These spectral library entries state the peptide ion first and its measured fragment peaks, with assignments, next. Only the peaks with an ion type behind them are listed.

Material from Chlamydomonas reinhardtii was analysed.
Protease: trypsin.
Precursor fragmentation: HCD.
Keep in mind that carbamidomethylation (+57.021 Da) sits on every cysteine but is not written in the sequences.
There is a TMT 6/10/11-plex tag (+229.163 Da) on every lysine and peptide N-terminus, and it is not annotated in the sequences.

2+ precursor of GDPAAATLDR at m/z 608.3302
m=112.09 i=103 [imm(R-NH3)]
m=141.10 i=25 [int PA-CO]
m=158.09 i=103 [y1-NH3]
m=169.10 i=53 [int PA]
m=175.12 i=758 [y1]
m=230.17 i=249 [whole tag]
m=240.13 i=22 [int PAA]
m=273.12 i=96 [y2-NH3]
m=287.19 i=65 [b1]
m=311.17 i=32 [int PAAA]
m=386.20 i=28 [y3-NH3]
m=402.22 i=818 [b2]
m=403.23 i=26 [y3]
m=542.31 i=28 [a4]
m=570.31 i=144 [b4]
m=599.32 i=20 [prec-H2O^2]
m=613.35 i=28 [a5]
m=641.34 i=215 [b5]
m=684.38 i=28 [a6]
m=712.38 i=151 [b6]
m=795.42 i=59 [b7-H2O]
m=797.41 i=22 [y8-NH3]
m=813.43 i=120 [b7]
m=814.44 i=999 [y8]
m=1041.54 i=103 [b9]
Est. probability: 0.99

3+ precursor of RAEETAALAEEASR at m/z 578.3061
m=112.09 i=81 [imm(R-NH3)]
m=157.13 i=135 [int AL-CO]
m=158.09 i=189 [y1-NH3]
m=173.09 i=134 [int TA]
m=175.12 i=567 [y1]
m=185.13 i=106 [int AL]
m=201.09 i=128 [int AE]
m=230.17 i=427 [whole tag]
m=231.10 i=74 [int ET]
m=245.12 i=148 [y2-NH3]
m=262.15 i=78 [y2]
m=293.68 i=91 [b3^2]
m=316.16 i=100 [y3-NH3]
m=330.13 i=85 [int AEE]
m=333.19 i=276 [y3]
m=358.20 i=279 [b4^2]
m=399.72 i=79 [b5-H2O^2]
m=408.72 i=330 [b5^2]
m=444.24 i=564 [b6^2]
m=462.23 i=305 [y4]
m=479.76 i=831 [b7^2]
m=536.30 i=327 [b8^2]
m=569.32 i=136 [b3-NH3]
m=571.82 i=203 [b9^2]
m=591.27 i=387 [y5]
m=636.34 i=204 [b10^2]
m=662.31 i=999 [y6]
m=698.36 i=125 [b4-NH3]
m=700.86 i=163 [b11^2]
m=715.39 i=77 [b4]
m=775.39 i=450 [y7]
m=799.41 i=130 [b5-NH3]
m=846.43 i=336 [y8]
m=859.48 i=113 [a6]
m=870.45 i=93 [b6-NH3]
m=887.47 i=165 [b6]
m=917.46 i=140 [y9]
m=930.52 i=236 [a7]
m=941.49 i=117 [b7-NH3]
m=958.51 i=393 [b7]
m=1018.51 i=111 [y10]
Est. probability: 0.99

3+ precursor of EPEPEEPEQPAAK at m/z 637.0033
m=141.10 i=63 [int PA-CO]
m=169.10 i=60 [int PA]
m=199.11 i=233 [int PE-CO]
m=209.09 i=59 [int PE-H2O]
m=227.10 i=443 [int PE]
m=230.17 i=258 [whole tag]
m=240.10 i=47 [int EQ-H2O]
m=258.11 i=31 [int EQ]
m=308.20 i=155 [y4^2]
m=331.22 i=87 [a1]
m=337.15 i=26 [int PEQ-H2O]
m=338.13 i=48 [int EPE-H2O]
m=355.16 i=272 [int PEQ]
m=356.14 i=149 [int EPE]
m=359.21 i=338 [b1]
m=376.27 i=281 [y1]
m=447.31 i=337 [y2]
m=453.20 i=33 [int PEPE]
m=456.26 i=38 [b2]
m=518.35 i=290 [y3]
m=557.31 i=88 [a3]
m=582.24 i=57 [int PEPEE]
m=585.31 i=466 [b3]
m=615.40 i=999 [y4]
m=682.36 i=26 [b4]
m=726.43 i=123 [y5-NH3]
m=743.46 i=22 [y5]
m=783.41 i=71 [a5]
m=811.40 i=298 [b5]
m=912.45 i=210 [a6]
m=922.44 i=26 [b6-H2O]
m=940.44 i=479 [b6]
m=969.55 i=22 [y7]
m=1138.55 i=37 [a8]
m=1166.54 i=74 [b8]
m=1294.59 i=29 [b9]
Est. probability: 0.99

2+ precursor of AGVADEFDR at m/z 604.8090
m=112.09 i=121 [imm(R-NH3)]
m=120.08 i=321 [imm(F)]
m=158.09 i=180 [y1-NH3]
m=175.12 i=999 [y1]
m=187.07 i=75 [int AD]
m=230.17 i=558 [whole tag]
m=245.08 i=54 [int DE]
m=263.10 i=29 [int FD]
m=273.12 i=112 [y2-NH3]
m=273.21 i=177 [a1]
m=301.21 i=162 [b1]
m=343.16 i=22 [int GVAD]
m=358.23 i=166 [b2]
m=420.19 i=46 [y3-NH3]
m=429.30 i=87 [a3]
m=437.21 i=154 [y3]
m=457.30 i=292 [b3]
m=528.33 i=170 [b4]
m=548.25 i=31 [y4-H2O]
m=566.25 i=519 [y4]
m=643.36 i=608 [b5]
m=681.28 i=81 [y5]
m=744.40 i=106 [a6]
m=752.32 i=34 [y6]
m=772.40 i=352 [b6]
m=908.41 i=151 [y8]
m=919.47 i=49 [b7]
m=1034.49 i=183 [b8]
Est. probability: 0.99

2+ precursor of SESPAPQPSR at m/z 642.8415
m=112.09 i=72 [imm(R-NH3)]
m=157.10 i=29 [int SP-CO]
m=158.09 i=77 [y1-NH3]
m=169.10 i=23 [int PA]
m=175.12 i=356 [y1]
m=185.09 i=127 [int SP]
m=198.12 i=74 [int PQ-CO]
m=226.12 i=290 [int PQ]
m=230.17 i=477 [whole tag]
m=245.12 i=104 [y2-NH3]
m=289.21 i=108 [a1]
m=317.20 i=206 [b1]
m=342.18 i=620 [y3-NH3]
m=359.20 i=168 [y3]
m=394.21 i=61 [int PAPQ]
m=418.25 i=176 [a2]
m=446.24 i=390 [b2]
m=505.28 i=113 [a3]
m=515.27 i=64 [b3-H2O]
m=533.28 i=378 [b3]
m=567.29 i=139 [y5-NH3]
m=584.31 i=219 [y5]
m=612.32 i=30 [b4-H2O]
m=630.33 i=28 [b4]
m=633.83 i=244 [prec-H2O^2]
m=655.35 i=59 [y6]
m=673.37 i=273 [a5]
m=701.36 i=999 [b5]
m=735.38 i=29 [y7-NH3]
m=752.40 i=407 [y7]
m=821.42 i=33 [y8-H2O]
m=839.43 i=492 [y8]
m=898.48 i=207 [a7]
m=926.48 i=413 [b7]
m=950.47 i=26 [y9-H2O]
m=968.48 i=163 [y9]
Est. probability: 0.99